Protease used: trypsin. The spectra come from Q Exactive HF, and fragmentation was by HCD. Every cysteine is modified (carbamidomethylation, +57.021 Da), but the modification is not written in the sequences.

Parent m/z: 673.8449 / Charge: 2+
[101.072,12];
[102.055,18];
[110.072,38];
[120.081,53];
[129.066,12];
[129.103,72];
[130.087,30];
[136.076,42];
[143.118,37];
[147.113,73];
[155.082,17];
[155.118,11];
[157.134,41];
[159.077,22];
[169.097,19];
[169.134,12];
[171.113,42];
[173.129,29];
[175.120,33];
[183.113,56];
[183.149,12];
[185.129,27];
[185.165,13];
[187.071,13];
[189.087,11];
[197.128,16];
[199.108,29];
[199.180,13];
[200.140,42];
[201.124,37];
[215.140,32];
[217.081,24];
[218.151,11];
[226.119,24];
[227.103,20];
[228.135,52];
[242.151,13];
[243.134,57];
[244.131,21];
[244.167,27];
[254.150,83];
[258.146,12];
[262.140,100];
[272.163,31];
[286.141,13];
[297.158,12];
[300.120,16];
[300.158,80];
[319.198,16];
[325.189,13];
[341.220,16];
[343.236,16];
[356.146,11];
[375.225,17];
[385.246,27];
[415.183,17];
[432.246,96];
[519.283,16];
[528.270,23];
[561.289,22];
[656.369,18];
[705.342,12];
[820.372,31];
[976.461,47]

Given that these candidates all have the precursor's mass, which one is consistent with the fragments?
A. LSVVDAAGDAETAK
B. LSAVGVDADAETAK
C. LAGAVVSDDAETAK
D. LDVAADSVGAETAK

Selected: B, LSAVGVDADAETAK.

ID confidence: 99%
Labelled peaks:
102.055,imm. E
129.103,y(1)-H2O
130.087,y(1)-NH3
147.113,y(1)
173.129,a(2)
183.113,b(2)-H2O
200.140,y(2)-H2O
201.124,b(2)
218.151,y(2)
228.135,AVG internal
244.167,a(3)
254.150,b(3)-H2O
258.146,SAV internal
272.163,b(3)
286.141,VDA internal
319.198,y(3)
519.283,y(5)
705.342,y(7)
820.372,y(8)
976.461,y(10)